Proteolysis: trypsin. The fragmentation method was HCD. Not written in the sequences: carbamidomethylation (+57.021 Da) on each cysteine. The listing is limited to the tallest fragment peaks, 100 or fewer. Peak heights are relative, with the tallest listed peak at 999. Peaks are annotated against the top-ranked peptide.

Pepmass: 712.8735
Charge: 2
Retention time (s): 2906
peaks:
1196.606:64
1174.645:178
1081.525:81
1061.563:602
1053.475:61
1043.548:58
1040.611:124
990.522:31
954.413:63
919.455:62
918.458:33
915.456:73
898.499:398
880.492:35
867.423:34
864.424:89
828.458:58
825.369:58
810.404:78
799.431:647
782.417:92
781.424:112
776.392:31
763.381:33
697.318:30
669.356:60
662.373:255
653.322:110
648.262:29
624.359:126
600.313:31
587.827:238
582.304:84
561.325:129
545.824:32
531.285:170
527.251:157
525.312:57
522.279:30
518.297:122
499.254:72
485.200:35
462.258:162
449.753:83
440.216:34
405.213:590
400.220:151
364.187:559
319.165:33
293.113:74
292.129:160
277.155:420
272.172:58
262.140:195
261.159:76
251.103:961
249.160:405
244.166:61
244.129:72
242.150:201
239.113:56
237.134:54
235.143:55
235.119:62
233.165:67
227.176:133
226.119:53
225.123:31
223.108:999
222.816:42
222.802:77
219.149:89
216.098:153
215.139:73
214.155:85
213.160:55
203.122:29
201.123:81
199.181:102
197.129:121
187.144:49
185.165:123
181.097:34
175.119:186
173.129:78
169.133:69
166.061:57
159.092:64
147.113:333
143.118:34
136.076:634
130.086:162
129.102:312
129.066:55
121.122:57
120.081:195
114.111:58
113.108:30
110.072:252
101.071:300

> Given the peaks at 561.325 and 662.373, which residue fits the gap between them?
Gap of 101.048 observed, consistent with residue mass 101.048 for threonine (T).

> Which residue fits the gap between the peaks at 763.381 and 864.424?
The gap amounts to 101.043; the matching residue is threonine (T) at residue mass 101.048.

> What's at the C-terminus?
It is lysine (K).

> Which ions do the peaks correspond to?
* 110.072 = immonium H
* 129.102 = y1-H2O
* 130.086 = y1-NH3
* 136.076 = immonium Y
* 147.113 = y1
* 173.129 = internal TV-CO
* 201.123 = internal TV
* 223.108 = a2
* 237.134 = internal VH
* 239.113 = internal HT
* 244.129 = y2-H2O
* 249.160 = internal YI-CO
* 251.103 = b2
* 262.140 = y2
* 277.155 = internal YI
* 364.187 = b3
* 400.220 = y7(2+)
* 440.216 = internal YIY
* 449.753 = y8(2+)
* 462.258 = y4
* 499.254 = a4
* 522.279 = y9-H2O(2+)
* 527.251 = b4
* 531.285 = y9(2+)
* 561.325 = y5
* 582.304 = b10(2+)
* 587.827 = y10(2+)
* 662.373 = y6
* 669.356 = y11(2+)
* 763.381 = b6
* 781.424 = y7-H2O
* 799.431 = y7
* 864.424 = b7
* 880.492 = y8-H2O
* 898.499 = y8
* 1043.548 = y9-H2O
* 1061.563 = y9
* 1174.645 = y10

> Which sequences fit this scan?
SYIYVHTVSLDK
P(correct): 0.99

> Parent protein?
Protein SERAC1 (SERAC1, Q96JX3), residues 73 to 84.

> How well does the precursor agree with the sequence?
Calculated m/z: 712.8746; error: -1.6 ppm.

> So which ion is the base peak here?
m/z 223.108 represents a2, namely the first 2 residues (SY), charge 1+, minus CO.